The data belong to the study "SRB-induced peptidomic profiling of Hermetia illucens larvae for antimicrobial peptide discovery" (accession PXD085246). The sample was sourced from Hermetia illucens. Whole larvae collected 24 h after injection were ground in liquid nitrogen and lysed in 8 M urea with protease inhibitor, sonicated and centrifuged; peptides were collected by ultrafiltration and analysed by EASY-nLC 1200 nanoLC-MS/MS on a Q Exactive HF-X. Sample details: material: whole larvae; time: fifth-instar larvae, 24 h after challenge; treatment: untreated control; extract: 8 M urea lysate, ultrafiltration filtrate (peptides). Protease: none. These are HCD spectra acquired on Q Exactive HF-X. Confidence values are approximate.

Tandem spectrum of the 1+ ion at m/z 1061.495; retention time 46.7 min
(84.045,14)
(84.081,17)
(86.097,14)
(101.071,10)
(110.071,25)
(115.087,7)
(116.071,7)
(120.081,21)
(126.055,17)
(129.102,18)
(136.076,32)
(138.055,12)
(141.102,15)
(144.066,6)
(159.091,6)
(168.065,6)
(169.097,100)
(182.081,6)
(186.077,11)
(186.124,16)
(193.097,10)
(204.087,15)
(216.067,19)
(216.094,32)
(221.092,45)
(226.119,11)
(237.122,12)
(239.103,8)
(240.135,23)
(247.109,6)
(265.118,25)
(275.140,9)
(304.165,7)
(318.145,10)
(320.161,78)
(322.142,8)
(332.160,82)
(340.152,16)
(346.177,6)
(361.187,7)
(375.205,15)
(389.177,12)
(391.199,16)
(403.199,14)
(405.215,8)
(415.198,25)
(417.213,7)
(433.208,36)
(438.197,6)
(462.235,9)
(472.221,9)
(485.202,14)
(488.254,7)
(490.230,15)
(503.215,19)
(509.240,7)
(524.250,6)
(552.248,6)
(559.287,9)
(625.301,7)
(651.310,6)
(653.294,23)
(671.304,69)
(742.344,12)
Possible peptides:
1. GYVAPAYTGY - secure, 99%
PTMs: none; Molecular formula: C51H68N10O15; Explained intensity: 47%; Backbone bonds with an ion: 8 of 9; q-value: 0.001; Residues the ladder does not order: G1-Y2
Assignments: 332.160: int(PAY), 320.161: b3, 671.304: y6, 221.092: b2, 433.208: int(PAYT), 136.076: imm. Y, 240.135: int(APA), 653.294: y6-H2O, 503.215: y4, 391.199: b4, 340.152: y3, 490.230: int(PAYTG), 485.202: y4-H2O, 403.199: int(APAY), 742.344: y7, 193.097: a2, 559.287: b6, 322.142: y3-H2O, 239.103: y2, 488.254: b5, 182.081: y1